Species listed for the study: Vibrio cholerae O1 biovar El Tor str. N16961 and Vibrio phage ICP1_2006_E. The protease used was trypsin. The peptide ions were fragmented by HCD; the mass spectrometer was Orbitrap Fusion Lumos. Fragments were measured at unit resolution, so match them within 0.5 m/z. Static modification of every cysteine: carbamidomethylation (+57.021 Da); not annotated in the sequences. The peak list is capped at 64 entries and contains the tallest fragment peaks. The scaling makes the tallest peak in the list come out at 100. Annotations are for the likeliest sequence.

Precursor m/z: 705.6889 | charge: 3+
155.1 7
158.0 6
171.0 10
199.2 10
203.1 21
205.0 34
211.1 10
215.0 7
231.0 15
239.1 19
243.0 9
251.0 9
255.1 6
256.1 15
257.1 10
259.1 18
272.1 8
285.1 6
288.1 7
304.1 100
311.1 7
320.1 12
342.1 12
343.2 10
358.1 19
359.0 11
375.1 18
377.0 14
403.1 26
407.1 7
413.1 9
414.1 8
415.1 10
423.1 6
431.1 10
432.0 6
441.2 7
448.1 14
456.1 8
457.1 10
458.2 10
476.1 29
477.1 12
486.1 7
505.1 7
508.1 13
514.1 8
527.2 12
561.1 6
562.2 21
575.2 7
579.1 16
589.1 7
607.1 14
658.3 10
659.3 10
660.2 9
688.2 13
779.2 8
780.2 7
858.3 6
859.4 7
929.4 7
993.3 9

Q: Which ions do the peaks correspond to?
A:
158.0  y1-17
255.1  y2-17
272.1  y2
304.1  b2
448.1  a4
456.1  y4
476.1  b4
477.1  b4 M+1
527.2  y5
562.2  y10^2+
579.1  b10^2+
658.3  y6
779.2  b7
858.3  y8
993.3  b9

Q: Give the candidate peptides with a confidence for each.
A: RM[+15.9949]GDFGVVDYTSLMALAPR
Confidence: almost certain, 99%

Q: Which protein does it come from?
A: Putative major head protein (ORF122, F1D1E5, Vibrio phage), residues 3 to 21.

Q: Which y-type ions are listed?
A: y2, y4, y5, y6, y8 and y10.

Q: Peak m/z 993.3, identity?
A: The signal at m/z 993.3 corresponds to b9, namely the first 9 residues (RMGDFGVVD), charge 1+.

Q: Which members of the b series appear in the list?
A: b2, b4, b7, b9 and b10.